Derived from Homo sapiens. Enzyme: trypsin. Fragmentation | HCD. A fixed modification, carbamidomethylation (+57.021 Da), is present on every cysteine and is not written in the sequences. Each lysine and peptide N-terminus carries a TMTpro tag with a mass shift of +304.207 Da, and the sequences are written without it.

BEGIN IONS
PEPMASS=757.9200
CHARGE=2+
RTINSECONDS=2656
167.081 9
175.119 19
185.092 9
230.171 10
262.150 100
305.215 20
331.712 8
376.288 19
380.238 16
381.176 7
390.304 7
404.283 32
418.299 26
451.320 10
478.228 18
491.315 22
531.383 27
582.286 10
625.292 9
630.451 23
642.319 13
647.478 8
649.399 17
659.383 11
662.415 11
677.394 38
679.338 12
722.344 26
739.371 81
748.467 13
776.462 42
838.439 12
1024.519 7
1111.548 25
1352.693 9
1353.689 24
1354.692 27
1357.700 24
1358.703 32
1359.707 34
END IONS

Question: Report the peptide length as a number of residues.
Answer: 11 amino acid residues.

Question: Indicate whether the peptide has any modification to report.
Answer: No modification to report.

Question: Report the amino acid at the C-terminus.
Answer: R, that is, arginine.

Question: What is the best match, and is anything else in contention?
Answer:
  VSWVPPPADSR, probability 99%

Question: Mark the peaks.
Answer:
175.119 y1
262.150 y2
305.215 cleaved tag
376.288 a1
381.176 int(PPAD)
404.283 b1
478.228 int(PPPAD)
491.315 b2
625.292 y6-NH3
642.319 y6
649.399 a3
659.383 b3-H2O
677.394 b3
722.344 y7-NH3
739.371 y7
748.467 a4
776.462 b4
838.439 y8
1024.519 y9
1111.548 y10

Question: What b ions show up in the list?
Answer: b1, b2, b3 and b4.

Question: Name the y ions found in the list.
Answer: y1, y2, y6, y7, y8, y9 and y10.

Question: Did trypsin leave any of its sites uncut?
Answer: None were missed.